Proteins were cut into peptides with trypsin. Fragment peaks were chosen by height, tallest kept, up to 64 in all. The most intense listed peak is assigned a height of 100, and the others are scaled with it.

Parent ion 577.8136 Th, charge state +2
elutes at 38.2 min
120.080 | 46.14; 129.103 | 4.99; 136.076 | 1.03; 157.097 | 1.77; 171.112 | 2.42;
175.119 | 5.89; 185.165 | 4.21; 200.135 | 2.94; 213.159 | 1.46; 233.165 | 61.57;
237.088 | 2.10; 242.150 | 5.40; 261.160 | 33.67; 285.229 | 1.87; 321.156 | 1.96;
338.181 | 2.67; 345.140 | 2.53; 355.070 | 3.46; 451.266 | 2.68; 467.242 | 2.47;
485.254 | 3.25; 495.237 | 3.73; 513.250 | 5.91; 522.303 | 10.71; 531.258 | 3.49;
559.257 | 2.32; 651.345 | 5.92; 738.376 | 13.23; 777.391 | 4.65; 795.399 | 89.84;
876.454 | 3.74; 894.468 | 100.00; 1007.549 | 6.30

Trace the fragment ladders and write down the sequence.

The precursor m/z of 577.8136 at charge 2+ translates to a neutral mass of 1153.613 Da.

y-ion series, C-terminus onward, starting at 19.018 (water plus a proton):
y1 175.119: +156.101 = R
y2 338.181: +163.062 = Y
y3 451.266: +113.085 = L/I
y4 522.303: +71.037 = A
y5 651.345: +129.042 = E
y6 738.376: +87.031 = S
y7 795.399: +57.023 = G
y8 894.468: +99.069 = V
y9 1007.549: +113.081 = L/I
From the last y ion up to MH+: 147.07 = F

Record: peptide FLVGSEALYR, matched; mass 1153.613 Da, calculated. Note that the steps do not separate L from I.

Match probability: 99%
Peak identities: 120.080 imm F | 129.103 internal-VG-CO | 136.076 imm Y | 157.097 internal-VG | 175.119 y1 | 185.165 internal-LV-CO | 213.159 internal-LV | 233.165 a2 | 261.160 b2 | 321.156 y2-NH3 | 338.181 y2 | 345.140 internal-GSEA | 451.266 y3 | 522.303 y4 | 651.345 y5 | 738.376 y6 | 777.391 y7-H2O | 795.399 y7 | 876.454 y8-H2O | 894.468 y8 | 1007.549 y9